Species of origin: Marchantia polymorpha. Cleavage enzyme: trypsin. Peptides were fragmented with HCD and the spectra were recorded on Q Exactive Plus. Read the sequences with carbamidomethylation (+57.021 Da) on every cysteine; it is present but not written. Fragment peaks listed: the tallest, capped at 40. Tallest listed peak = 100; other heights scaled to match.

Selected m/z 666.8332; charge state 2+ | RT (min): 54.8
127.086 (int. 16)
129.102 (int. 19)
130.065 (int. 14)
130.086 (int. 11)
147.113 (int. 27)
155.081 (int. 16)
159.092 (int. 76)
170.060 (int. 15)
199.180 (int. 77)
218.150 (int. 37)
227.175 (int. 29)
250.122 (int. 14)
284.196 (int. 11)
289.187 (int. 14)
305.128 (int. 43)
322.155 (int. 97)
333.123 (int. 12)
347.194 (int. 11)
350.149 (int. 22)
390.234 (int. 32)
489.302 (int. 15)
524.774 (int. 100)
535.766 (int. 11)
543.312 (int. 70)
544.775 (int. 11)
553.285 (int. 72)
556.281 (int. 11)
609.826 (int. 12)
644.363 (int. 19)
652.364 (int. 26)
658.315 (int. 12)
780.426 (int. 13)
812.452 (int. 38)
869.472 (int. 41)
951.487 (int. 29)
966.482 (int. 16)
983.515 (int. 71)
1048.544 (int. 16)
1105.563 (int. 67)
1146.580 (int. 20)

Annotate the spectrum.
147.113: y1 +K
218.150: y2 +A
347.194: y3 +E
543.312: y5 +PV
644.363: y6 +T
812.452: y8 +PA
869.472: y9 +G
983.515: y10 +N
1146.580: y11 +Y
350.149: b2 +WY
129.102: y1-H2O
130.086: y1-NH3
966.482: y10-NH3
322.155: a2
658.315: parent-NH3^2
127.086: internal GP-CO
155.081: internal GP
159.092: W immonium

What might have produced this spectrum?
  WYNGPATPVEAK	near certain
Probably co-isolated: ILGPGNQYVTAAK (2+), giving b2 227.175, b3 284.196, y3 289.187, y4 390.234, y5 489.302, y6 652.364, y7 780.426, y9 951.487, y10 1048.544, y11 1105.563